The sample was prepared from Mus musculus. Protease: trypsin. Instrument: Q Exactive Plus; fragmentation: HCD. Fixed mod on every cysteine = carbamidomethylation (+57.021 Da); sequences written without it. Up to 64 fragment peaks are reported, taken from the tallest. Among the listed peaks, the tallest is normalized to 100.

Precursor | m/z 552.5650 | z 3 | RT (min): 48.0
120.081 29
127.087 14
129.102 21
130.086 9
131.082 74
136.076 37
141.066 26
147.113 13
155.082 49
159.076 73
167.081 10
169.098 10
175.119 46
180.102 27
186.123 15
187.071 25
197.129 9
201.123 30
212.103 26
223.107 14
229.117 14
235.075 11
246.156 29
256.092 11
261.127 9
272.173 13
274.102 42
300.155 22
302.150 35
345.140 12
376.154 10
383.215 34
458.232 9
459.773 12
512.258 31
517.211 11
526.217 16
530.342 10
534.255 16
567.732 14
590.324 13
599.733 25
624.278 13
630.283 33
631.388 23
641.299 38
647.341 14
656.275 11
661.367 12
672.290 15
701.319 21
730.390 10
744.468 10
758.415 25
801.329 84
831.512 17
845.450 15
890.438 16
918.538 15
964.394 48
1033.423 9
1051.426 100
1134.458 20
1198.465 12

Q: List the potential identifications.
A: ASADLM[Oxidation]SYCEEHAR (confidence 0.99)

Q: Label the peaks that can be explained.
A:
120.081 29 unassigned
127.087 14 unassigned
129.102 21 unassigned
130.086 9 unassigned
131.082 74 a2
136.076 37 Imm-Y
141.066 26 b2-H2O
147.113 13 unassigned
155.082 49 unassigned
159.076 73 b2
167.081 10 unassigned
169.098 10 unassigned
175.119 46 y1
180.102 27 unassigned
186.123 15 unassigned
187.071 25 int. AD
197.129 9 unassigned
201.123 30 int. DL-CO
212.103 26 b3-H2O
223.107 14 unassigned
229.117 14 int. DL
235.075 11 int. M[Oxidation]S
246.156 29 y2
256.092 11 int. SAD-H2O
261.127 9 int. LM[Oxidation]
272.173 13 unassigned
274.102 42 int. SAD
300.155 22 int. ADL
302.150 35 unassigned
345.140 12 b4
376.154 10 int. DLM[Oxidation]
383.215 34 y3
458.232 9 unassigned
459.773 12 unassigned
512.258 31 y4
517.211 11 y8-H2O 2+
526.217 16 y8 2+
530.342 10 unassigned
534.255 16 unassigned
567.732 14 y9-CH4SO 2+
590.324 13 unassigned
599.733 25 y9 2+
624.278 13 y5-NH3
630.283 33 unassigned
631.388 23 unassigned
641.299 38 y5
647.341 14 unassigned
656.275 11 y10 2+
661.367 12 unassigned
672.290 15 unassigned
701.319 21 unassigned
730.390 10 unassigned
744.468 10 unassigned
758.415 25 unassigned
801.329 84 y6
831.512 17 unassigned
845.450 15 unassigned
890.438 16 unassigned
918.538 15 unassigned
964.394 48 y7
1033.423 9 y8-H2O
1051.426 100 y8
1134.458 20 y9-CH4SO
1198.465 12 y9

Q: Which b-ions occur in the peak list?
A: b2 and b4.

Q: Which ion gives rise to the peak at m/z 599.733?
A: Identity of m/z 599.733: y9 2+ - the last 9 residues (MSYCEEHAR), charge 2+.

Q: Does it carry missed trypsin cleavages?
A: The peptide contains none.

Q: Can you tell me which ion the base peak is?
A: m/z 1051.426 is assigned as y8, that is, the last 8 residues (SYCEEHAR), charge 1+.